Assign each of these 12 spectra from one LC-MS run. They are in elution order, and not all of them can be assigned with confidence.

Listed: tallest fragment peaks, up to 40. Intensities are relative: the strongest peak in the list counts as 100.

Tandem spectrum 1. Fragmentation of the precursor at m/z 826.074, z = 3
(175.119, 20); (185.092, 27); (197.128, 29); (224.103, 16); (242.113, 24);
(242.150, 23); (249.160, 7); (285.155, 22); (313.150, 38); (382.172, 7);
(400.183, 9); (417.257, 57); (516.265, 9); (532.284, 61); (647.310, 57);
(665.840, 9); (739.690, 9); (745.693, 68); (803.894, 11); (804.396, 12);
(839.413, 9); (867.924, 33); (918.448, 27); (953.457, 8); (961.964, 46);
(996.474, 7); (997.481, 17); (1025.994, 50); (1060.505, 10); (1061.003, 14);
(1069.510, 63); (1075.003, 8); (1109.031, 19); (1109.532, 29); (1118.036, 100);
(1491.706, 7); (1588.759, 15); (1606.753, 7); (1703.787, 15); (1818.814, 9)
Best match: AAVPSGASTGAFEAVELRDN[Deamidated]DKNR
Match confidence: fairly high, 90%
Annotation:
y1 175.119
internal-PS 185.092
internal-VP 197.128
internal-PSG-18 224.103
internal-PSG 242.113
b3 242.150
internal-PSGA 313.150
internal-PSGAS 400.183
y3 417.257
y8^2 516.265
y4 532.284
y5 647.310
y11^2 665.840
y21^3 745.693
y13^2 803.894
y13^2 13C 804.396
y14^2 839.413
y15^2 867.924
y17-17^2 953.457
y17^2 961.964
y18^2 997.481
y19^2 1025.994
y20-18^2 1060.505
y20-17^2 1061.003
y20^2 1069.510
y21-18^2 1109.031
y21-17^2 1109.532
y21^2 1118.036
y13-18 1588.759

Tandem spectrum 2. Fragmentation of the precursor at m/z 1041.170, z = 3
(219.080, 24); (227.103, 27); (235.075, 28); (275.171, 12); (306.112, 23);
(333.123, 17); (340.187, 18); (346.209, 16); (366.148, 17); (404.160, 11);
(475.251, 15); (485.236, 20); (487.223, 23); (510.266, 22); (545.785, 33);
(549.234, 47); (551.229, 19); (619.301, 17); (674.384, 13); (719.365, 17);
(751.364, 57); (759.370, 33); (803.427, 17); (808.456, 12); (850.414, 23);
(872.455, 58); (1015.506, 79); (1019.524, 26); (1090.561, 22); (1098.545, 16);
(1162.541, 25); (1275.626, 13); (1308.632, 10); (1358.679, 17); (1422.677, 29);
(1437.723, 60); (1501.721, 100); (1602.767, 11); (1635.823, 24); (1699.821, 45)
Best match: SMAKDPIIFAM[Dioxidation]ANPTPEIM[Oxidation]PDEAKEAGAK
Match confidence: medium, 80%
Annotation:
b2 219.080
internal-PE 227.103
internal-AM[Dioxidation] 235.075
y3 275.171
internal-AM[Dioxidation]A 306.112
internal-PEI 340.187
y4 346.209
y5 475.251
internal-PEIM[Oxidation] 487.223
b11^2 619.301
y7 674.384
y14-64^2 719.365
y14^2 751.364
y8 803.427
y16^2 850.414
y10 1015.506
y11-64 1098.545
y11 1162.541
y12 1275.626
b12 1308.632
b13 1422.677
y14-64 1437.723
y14 1501.721
y15 1602.767
y16-64 1635.823
y16 1699.821

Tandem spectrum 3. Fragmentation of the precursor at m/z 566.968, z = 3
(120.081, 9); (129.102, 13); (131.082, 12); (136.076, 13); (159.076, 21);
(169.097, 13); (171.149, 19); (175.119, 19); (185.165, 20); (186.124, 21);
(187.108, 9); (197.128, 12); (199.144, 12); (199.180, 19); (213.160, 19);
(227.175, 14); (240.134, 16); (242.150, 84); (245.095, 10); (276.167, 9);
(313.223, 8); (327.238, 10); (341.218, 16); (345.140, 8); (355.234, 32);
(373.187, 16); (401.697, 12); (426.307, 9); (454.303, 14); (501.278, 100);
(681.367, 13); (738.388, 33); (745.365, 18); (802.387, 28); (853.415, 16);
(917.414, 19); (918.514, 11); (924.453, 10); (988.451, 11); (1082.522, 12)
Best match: GAILVVSAADGPM[Oxidation]PQTR
Match confidence: fairly high, 95%
Annotation:
internal-SA-28 131.082
internal-SA 159.076
internal-VS-18 169.097
internal-VV-28 171.149
y1 175.119
internal-LV-28 185.165
internal-VS 187.108
internal-VV 199.144
internal-IL-28 199.180
internal-LV 213.160
internal-IL 227.175
b3 242.150
internal-PM[Oxidation] 245.095
y2 276.167
a4 327.238
internal-SAAD 345.140
b4 355.234
y6^2 373.187
y7^2 401.697
a5 426.307
b5 454.303
y4 501.278
y6-64 681.367
y7-64 738.388
y6 745.365
y7 802.387
y8-64 853.415
y8 917.414
y9-64 924.453
y9 988.451
y11-64 1082.522

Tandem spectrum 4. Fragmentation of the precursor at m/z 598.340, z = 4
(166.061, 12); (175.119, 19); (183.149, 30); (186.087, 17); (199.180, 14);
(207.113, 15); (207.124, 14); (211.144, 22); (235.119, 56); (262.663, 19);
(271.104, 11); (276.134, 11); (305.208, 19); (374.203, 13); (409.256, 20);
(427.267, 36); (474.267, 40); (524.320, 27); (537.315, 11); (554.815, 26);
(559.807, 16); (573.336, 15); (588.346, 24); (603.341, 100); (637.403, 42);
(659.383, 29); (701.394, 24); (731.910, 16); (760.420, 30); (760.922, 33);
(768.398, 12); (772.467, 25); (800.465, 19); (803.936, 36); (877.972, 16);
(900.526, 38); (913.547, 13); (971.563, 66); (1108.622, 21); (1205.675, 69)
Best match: GQKLPIFSGSGLPHAQLATQIAR
Match confidence: medium, 75%
Annotation:
y1 175.119
internal-LP-28 183.149
b2 186.087
internal-PH-28 207.124
internal-LP 211.144
internal-PH 235.119
b5^2 262.663
b4-18 409.256
b4 427.267
b5 524.320
y10^2 554.815
y5 588.346
y11^2 603.341
b6 637.403
y6 659.383
y14^2 731.910
y15^2 760.420
y15^2 13C 760.922
y7 772.467
y16^2 803.936
y8 900.526
y9 971.563
y10 1108.622
y11 1205.675

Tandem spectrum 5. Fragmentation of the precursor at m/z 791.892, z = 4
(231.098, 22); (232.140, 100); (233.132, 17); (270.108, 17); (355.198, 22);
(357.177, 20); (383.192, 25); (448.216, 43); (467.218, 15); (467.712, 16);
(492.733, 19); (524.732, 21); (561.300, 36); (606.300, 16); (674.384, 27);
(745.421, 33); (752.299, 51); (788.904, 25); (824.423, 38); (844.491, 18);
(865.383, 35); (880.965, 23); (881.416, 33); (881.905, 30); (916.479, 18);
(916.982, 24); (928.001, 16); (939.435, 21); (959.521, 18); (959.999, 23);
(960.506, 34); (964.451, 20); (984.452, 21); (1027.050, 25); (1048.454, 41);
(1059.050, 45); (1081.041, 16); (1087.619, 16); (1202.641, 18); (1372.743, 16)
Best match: GGPGMREM[Dioxidation]LSPTSAIAGM[Oxidation]GLDKDVALITDGR
Match confidence: low, 60%
Not ruled out: GGPGM[Dioxidation]REMLSPTSAIAGM[Oxidation]GLDKDVALITDGR [very low, 25%]
Localization is not certain.
Annotation for the first candidate:
y2 232.140
internal-PTSA 357.177
y4 448.216
b10^2 524.732
y5 561.300
y6 674.384
y7 745.421
y15^2 788.904
y16^2 824.423
y8 844.491
y17^2 880.965
y18^2 916.479
y18^2 13C 916.982
y19-64^2 928.001
y9 959.521
y19^2 959.999
y19^2 13C 960.506
y21-64^2 1027.050
b10 1048.454
y21^2 1059.050
y10 1087.619
y11 1202.641
y13 1372.743

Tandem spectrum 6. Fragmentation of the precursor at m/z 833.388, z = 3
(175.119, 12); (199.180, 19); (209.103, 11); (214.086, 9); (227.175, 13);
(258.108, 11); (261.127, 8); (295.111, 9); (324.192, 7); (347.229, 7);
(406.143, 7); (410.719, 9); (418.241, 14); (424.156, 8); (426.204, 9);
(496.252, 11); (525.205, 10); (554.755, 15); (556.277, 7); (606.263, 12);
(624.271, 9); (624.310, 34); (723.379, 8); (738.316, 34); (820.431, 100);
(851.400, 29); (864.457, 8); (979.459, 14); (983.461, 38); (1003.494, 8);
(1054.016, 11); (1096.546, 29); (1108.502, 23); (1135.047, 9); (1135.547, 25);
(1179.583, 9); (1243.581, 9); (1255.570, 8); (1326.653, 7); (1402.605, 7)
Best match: HADNSVNIQEFM[Oxidation]IM[Dioxidation]PVGASSFR
Match confidence: fairly high, 90%
Annotation:
y1 175.119
b2 209.103
internal-QE 258.108
internal-M[Oxidation]I 261.127
internal-FM[Oxidation] 295.111
internal-EFM[Oxidation]-18 406.143
y8^2 410.719
internal-EFM[Oxidation] 424.156
b8^2 426.204
y4 496.252
b5 525.205
b10^2 554.755
b6-18 606.263
b6 624.271
y6 624.310
y7 723.379
b7 738.316
y8 820.431
b8 851.400
b9 979.459
y9 983.461
y10 1096.546
b10 1108.502
y11-64 1179.583
y11 1243.581
b11 1255.570
y12-64 1326.653
b12 1402.605

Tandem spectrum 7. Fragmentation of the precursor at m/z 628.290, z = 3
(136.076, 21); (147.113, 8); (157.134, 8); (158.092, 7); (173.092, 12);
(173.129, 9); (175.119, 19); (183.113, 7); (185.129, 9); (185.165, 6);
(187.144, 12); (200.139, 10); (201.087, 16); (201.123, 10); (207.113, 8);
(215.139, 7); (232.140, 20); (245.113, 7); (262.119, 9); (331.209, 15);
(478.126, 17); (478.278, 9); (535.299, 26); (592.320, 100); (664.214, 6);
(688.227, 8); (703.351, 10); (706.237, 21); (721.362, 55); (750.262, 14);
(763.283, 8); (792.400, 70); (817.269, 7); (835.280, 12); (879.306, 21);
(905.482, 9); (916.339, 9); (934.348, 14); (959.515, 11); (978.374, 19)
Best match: GNPTVEVEVIAEGGFVGR plus an iron(III) ion in place of three protons (+52.911 Da), site not determined
Match confidence: fairly high, 90%
Annotation:
internal-IA-28 157.134
y1-17 158.092
internal-AE-28 173.092
internal-TV-28 173.129
y1 175.119
internal-TV-18 183.113
internal-IA 185.129
internal-AE 201.087
internal-TV 201.123
y2 232.140
internal-GGF 262.119
y3 331.209
y4 478.278
y5 535.299
y6 592.320
y7-18 703.351
y7 721.362
b7 750.262
y8 792.400
b8 879.306
y9 905.482
b9 978.374

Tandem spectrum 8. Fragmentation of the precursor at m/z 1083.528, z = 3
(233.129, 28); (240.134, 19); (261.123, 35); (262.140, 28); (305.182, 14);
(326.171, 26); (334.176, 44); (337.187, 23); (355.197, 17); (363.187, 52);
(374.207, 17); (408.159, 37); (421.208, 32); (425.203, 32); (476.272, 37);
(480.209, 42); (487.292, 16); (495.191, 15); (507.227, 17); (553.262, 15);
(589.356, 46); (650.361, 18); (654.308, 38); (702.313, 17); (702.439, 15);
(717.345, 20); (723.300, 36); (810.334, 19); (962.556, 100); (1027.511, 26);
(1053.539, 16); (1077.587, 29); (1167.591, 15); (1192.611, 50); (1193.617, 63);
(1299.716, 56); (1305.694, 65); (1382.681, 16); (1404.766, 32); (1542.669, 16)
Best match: GYISHYMVTDSEKMEAVIDDPYILITDK as its M+2 isotope
Match confidence: fairly high, 90%
Annotation:
internal-PY-28 233.129
internal-PY 261.123
y2 262.140
b3 334.176
y3 363.187
internal-PYI 374.207
b4 421.208
y4 476.272
internal-PYIL 487.292
y5 589.356
y6 702.439
y8 962.556
y9 1077.587
y10 1192.611
y10 13C 1193.617
y11 1305.694
y12 1404.766

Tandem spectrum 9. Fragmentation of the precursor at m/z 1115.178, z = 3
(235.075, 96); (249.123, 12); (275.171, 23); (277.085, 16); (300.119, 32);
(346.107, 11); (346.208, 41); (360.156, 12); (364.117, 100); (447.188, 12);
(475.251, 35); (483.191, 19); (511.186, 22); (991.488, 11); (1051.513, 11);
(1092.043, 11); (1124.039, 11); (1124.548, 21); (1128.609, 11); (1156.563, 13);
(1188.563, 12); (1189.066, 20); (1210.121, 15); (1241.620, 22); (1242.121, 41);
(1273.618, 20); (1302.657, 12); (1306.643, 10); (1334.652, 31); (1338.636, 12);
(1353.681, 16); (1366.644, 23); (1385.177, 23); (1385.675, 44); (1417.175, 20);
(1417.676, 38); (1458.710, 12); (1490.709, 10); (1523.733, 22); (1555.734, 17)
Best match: SM[Oxidation]EFTGEGLEFLTMDDRFTIANM[Dioxidation]AIEAGAK
Match confidence: very low, 25%
Not ruled out: SM[Oxidation]EFTGEGLEFLTM[Dioxidation]DDRFTIANMAIEAGAK [very low, 10%]
Localization is not certain.
Annotation for the first candidate:
b2 235.075
internal-FT 249.123
y3 275.171
internal-M[Oxidation]E 277.085
b3-64 300.119
b3-18 346.107
y4 346.208
b3 364.117
b4-64 447.188
y5 475.251
a4 483.191
b4 511.186
y20^2 1124.039
y20^2 13C 1124.548
y21^2 1188.563
y21^2 13C 1189.066
y23^2 1273.618
y25^2 1366.644
y26^2 1417.175
y26^2 13C 1417.676
y27^2 1490.709

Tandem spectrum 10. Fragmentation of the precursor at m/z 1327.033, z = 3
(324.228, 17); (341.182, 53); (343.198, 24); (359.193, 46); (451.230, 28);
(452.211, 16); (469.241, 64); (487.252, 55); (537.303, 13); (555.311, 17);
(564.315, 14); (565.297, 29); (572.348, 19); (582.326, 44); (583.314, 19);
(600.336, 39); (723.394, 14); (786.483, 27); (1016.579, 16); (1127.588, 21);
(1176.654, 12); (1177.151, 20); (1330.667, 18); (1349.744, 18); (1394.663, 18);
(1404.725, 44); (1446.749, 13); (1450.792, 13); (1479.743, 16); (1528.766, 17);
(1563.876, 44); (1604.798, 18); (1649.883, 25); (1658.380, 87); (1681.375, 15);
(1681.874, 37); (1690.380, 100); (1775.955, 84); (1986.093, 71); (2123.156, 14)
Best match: no reliable match

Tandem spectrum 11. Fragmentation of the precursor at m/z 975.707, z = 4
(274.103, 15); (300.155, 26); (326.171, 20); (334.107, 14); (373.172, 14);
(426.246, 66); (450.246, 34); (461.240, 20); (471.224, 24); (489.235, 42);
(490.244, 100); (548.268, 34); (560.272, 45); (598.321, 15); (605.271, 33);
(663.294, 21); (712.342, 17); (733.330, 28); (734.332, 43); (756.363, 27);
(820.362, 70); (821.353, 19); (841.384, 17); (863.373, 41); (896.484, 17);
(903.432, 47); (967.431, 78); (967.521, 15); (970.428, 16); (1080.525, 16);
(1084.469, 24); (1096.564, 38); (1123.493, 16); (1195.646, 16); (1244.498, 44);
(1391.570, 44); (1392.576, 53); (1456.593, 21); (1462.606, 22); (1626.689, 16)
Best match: LFTSESVTEGHPDKIC[Trioxidation]DQISDAVLDAIFSQDPM[Oxidation]AR
Match confidence: very low, 25%
Annotation:
internal-SDA 274.103
internal-LDA 300.155
internal-SDAV 373.172
y4-64 426.246
y4 490.244
b5-18 560.272
y5 605.271
y6 733.330
y7-64 756.363
y7 820.362
y8-64 903.432
y8 967.431

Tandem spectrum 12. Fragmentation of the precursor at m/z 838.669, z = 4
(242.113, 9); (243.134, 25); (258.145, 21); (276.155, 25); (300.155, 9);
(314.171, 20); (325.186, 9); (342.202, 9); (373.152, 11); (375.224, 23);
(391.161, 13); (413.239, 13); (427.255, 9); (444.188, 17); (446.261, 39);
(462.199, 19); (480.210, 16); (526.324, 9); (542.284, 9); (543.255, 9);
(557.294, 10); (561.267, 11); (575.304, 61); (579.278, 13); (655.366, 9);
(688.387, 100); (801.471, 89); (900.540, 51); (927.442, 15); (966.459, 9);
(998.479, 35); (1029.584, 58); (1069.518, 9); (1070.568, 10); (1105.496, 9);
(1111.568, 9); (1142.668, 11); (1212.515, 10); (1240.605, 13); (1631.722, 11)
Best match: GYSTAVGDEGGFAPNLKTDEEAIQ[Deamidated]VILEAVEK
Match confidence: fairly high, 90%
Annotation:
internal-IQ[Deamidated] 243.134
y2-18 258.145
y2 276.155
internal-EAV 300.155
internal-EAI 314.171
internal-PNL 325.186
internal-IQ[Deamidated]V 342.202
y3 375.224
b4-18 391.161
internal-AIQ[Deamidated]V 413.239
internal-ILEA 427.255
y4 446.261
b5-18 462.199
b5 480.210
y5-18 557.294
b6-18 561.267
y5 575.304
b6 579.278
y6 688.387
y7 801.471
y8 900.540
y9 1029.584
y19^2 1070.568
b22^2 1105.496
y10 1142.668
b13 1212.515

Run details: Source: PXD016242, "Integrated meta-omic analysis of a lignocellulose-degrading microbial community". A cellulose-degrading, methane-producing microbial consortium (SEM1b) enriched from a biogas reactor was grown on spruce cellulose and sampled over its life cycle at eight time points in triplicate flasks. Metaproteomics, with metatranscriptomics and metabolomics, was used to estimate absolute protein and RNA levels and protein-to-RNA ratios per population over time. The digest was prepared with trypsin. The instrument was Q Exactive, and the fragmentation method was HCD.